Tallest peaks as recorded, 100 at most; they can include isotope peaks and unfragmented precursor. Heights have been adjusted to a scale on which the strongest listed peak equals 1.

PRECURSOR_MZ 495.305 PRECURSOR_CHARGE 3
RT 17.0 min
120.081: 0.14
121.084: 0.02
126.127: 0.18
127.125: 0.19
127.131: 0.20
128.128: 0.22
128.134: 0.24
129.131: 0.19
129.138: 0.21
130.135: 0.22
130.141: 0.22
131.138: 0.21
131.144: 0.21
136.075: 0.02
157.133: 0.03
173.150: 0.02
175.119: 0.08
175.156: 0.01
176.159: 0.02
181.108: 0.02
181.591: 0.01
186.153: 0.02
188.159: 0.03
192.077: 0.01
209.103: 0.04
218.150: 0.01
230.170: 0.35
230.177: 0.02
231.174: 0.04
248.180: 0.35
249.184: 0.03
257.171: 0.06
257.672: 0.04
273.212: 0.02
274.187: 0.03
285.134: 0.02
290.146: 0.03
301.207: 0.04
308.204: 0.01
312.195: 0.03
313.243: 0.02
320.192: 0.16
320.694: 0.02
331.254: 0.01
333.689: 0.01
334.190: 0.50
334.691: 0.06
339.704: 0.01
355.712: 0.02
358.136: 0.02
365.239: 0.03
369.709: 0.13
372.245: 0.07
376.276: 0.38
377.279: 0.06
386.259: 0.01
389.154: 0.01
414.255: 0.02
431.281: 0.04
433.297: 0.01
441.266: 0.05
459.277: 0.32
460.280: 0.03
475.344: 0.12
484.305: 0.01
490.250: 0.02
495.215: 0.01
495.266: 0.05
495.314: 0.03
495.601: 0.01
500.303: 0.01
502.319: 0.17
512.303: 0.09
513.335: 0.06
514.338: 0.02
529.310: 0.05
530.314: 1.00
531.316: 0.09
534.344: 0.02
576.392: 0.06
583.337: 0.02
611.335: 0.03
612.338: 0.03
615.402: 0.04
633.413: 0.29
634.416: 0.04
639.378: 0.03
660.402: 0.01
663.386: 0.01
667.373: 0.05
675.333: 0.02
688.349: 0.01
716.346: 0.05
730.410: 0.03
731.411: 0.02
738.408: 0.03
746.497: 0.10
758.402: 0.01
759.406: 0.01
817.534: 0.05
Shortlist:
1. [+229.1629]-AASAHAIGTVK[+229.1629] (prob. 0.99)
Modified residues: a TMT 6/10/11-plex tag on the N-terminus and a TMT 6/10/11-plex tag on K11 | Cleavages seen: 10 of 10 | Protein match: cAMP-dependent protein kinase type II-beta regulatory subunit (Prkar2b, P12369) | Position in protein: 360-370 | Organism: Rattus norvegicus | Measured neutral mass: 1482.893 Da
What each peak is:
mz,ion
530.31,b4
334.19,b5^2+
376.28,y1
230.17,tag ion
459.28,b3
633.41,y4
128.13,reporter
130.14,reporter
130.14,reporter
128.13,reporter
129.14,reporter
131.14,reporter
131.14,reporter
127.13,reporter
127.13,reporter
129.13,reporter
126.13,reporter
502.32,a4
369.71,b6^2+
475.34,y2
746.50,y5
531.32,b4 13C
512.30,b4-H2O
372.25,b2
334.69,b5^2+ 13C
576.39,y3
377.28,y1 13C
441.27,b3-H2O
817.53,y6
667.37,b5
231.17,tag ion 13C
634.42,y4 13C
615.40,y4-H2O
431.28,a3
301.21,b1
209.10,int. AH
639.38,a5
460.28,b3 13C
738.41,b6
365.24,y5-NH3^2+
273.21,a1
181.11,int. AH-CO
308.20,y4-H2O^2+

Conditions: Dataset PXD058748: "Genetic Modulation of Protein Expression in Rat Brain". This sample is of Rattus norvegicus origin. Sample conditions: material: whole brain. The proteins were cleaved with trypsin. Instrument: Orbitrap Fusion (fragmentation by HCD).